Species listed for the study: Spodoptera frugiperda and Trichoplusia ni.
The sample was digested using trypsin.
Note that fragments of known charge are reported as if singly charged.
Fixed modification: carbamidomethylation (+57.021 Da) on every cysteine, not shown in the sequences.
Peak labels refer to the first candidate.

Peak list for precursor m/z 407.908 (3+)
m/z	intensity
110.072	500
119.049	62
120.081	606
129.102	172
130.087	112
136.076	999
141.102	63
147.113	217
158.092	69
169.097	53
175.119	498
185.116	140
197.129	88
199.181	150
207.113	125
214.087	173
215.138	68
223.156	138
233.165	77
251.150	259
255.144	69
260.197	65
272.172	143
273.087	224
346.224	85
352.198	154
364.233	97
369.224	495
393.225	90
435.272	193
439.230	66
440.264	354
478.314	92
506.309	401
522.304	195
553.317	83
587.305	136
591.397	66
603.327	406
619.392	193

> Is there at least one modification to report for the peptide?
No modification to report.

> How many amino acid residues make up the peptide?
Peptide length = 11 residues.

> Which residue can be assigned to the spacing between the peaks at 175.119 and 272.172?
The separation is 97.053, consistent with proline (P) at residue mass 97.053.

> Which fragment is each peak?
[(175.119, "y1"), (272.172, "y2"), (369.224, "y3"), (185.116, "y3²⁺"), (440.264, "y4"), (603.327, "y5"), (251.150, "b2"), (364.233, "b3"), (435.272, "b4"), (506.309, "b5"), (619.392, "b6"), (158.092, "y1-NH3"), (255.144, "y2-NH3"), (352.198, "y3-NH3"), (346.224, "b3-H2O"), (223.156, "a2"), (478.314, "a5"), (591.397, "a6"), (141.102, "int(AP-CO)"), (169.097, "int(AP)"), (110.072, "H immonium"), (136.076, "Y immonium")]

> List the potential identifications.
HLLAALYAPPR - firm

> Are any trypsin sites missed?
The peptide contains none.